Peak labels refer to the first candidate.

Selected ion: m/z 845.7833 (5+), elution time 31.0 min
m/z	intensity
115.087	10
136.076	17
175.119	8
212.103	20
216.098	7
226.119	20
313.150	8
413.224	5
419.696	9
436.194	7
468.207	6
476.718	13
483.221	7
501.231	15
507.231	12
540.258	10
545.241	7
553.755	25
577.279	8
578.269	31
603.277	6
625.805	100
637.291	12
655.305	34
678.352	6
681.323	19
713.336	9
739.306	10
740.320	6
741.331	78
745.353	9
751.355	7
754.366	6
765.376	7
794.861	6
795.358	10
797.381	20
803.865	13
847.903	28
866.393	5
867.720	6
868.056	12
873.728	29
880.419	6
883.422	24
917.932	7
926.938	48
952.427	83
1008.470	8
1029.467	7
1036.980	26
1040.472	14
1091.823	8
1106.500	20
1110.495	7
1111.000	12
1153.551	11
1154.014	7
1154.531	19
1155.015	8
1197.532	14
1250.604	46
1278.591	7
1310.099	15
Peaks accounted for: [(136.076, "imm(Y)"), (175.119, "y1"), (212.103, "NP internal"), (216.098, "SQ internal"), (226.119, "QP internal"), (313.150, "SQP internal"), (413.224, "y3"), (419.696, "b8 2+"), (436.194, "b4"), (468.207, "b9-NH3 2+"), (476.718, "b9 2+"), (501.231, "PSTSQ internal"), (507.231, "b5"), (540.258, "PHAAY internal"), (545.241, "b11-NH3 2+"), (553.755, "b11 2+"), (577.279, "y9 2+"), (578.269, "b6"), (625.805, "y10 2+"), (681.323, "y11-NH3 2+"), (713.336, "a7"), (741.331, "b7"), (745.353, "y12-NH3 2+"), (765.376, "y6"), (794.861, "b16-H2O 2+"), (795.358, "b16-NH3 2+"), (797.381, "y13 2+"), (803.865, "b16 2+"), (847.903, "y14 2+"), (873.728, "y23 3+"), (883.422, "y15 2+"), (917.932, "y16-H2O 2+"), (926.938, "y16 2+"), (952.427, "b9"), (1008.470, "y17 2+"), (1036.980, "y18 2+"), (1040.472, "y28 3+"), (1091.823, "y30 3+"), (1106.500, "b11"), (1110.495, "y19 2+"), (1111.000, "y19 2+ isotope"), (1153.551, "y9"), (1154.014, "y20 2+"), (1197.532, "y21 2+"), (1250.604, "y10")]
Ranking: {"SNPHAAYPNPGPSTSQPQSSM(ox)GYSATSQQPPQYSHQTHR": 0.99}
Modified residues: oxidation on M21
Molecular formula: C178H262N56O63S
Calculated monoisotopic mass: 4223.8740 Da
Precursor error: +1.4 ppm
Measured neutral mass: 4223.880 Da
Order not shown by the fragments: S1-H4, P10-G11, P12-Q16, P17-Q18, S27-Q29, P31-Y33, S34-Q36, T37-H38

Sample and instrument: Biological source: Homo sapiens. Proteins were cut into peptides with trypsin. Ion dissociation was performed by HCD.